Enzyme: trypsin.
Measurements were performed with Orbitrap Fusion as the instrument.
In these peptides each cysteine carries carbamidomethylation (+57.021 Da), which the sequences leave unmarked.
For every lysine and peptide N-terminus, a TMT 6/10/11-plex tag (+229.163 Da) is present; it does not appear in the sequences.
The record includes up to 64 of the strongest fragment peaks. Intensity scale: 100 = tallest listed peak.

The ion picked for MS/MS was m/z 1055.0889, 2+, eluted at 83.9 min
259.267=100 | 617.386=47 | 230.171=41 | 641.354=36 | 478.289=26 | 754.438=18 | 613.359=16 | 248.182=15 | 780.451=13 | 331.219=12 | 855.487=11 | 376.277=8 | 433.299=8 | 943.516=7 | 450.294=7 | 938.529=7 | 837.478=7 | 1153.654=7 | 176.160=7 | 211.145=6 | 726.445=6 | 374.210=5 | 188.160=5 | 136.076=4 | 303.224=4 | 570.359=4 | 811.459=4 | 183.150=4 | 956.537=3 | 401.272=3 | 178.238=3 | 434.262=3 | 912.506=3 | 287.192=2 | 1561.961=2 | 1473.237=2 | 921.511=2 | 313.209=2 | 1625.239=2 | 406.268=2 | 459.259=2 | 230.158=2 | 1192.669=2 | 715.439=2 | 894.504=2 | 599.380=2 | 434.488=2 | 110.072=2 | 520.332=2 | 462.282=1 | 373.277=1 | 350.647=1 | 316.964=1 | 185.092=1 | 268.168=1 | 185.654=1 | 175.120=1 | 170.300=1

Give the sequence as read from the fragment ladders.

With a charge of 2+, the precursor at m/z 1055.0889 amounts to 2108.163 Da as a neutral molecule.

y ladder, read from the C-terminal end, beginning with water plus a proton (19.018):
y1 376.277: +357.259 = K(+229.16)
y2 433.299: +57.022 = G
y3 520.332: +87.033 = S
y4 617.386: +97.054 = P
y5 780.451: +163.065 = Y
y6 943.516: +163.065 = Y
y8 1153.654: +210.138 = perhaps L/I + P (order unknown)
Taking the last y ion from MH+ leaves 955.52 = a gap (residues unknown)

Take a proton (1.007) as the start and read the b series from the N-terminus:
b1 331.219: +330.212 = T with the terminal +229.16
b2 478.289: +147.070 = F
b3 641.354: +163.065 = Y
b4 754.438: +113.084 = L/I
b5 855.487: +101.049 = T
b6 956.537: +101.050 = T

From these steps alone: TFYLTT<gap 210.138>YYPSGK. Leu and Ile weigh the same, so both are written L.

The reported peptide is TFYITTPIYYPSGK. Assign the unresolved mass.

210.138 = PI (calculated 210.137)
The whole peptide comes to 2108.160 Da, against 2108.163 measured.

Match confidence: 99%
Matched peaks: 617.386 y4, 230.171 cleaved tag, 641.354 b3, 478.289 b2, 754.438 b4, 613.359 a3, 780.451 y5, 331.219 b1, 855.487 b5, 376.277 y1, 433.299 y2, 943.516 y6, 450.294 a2, 938.529 b6-H2O, 837.478 b5-H2O, 1153.654 y8, 211.145 internal PI, 726.445 a4, 374.210 internal PIY, 136.076 immonium Y, 303.224 a1, 183.150 internal PI-CO, 956.537 b6, 599.380 y4-H2O, 520.332 y3, 185.092 internal PS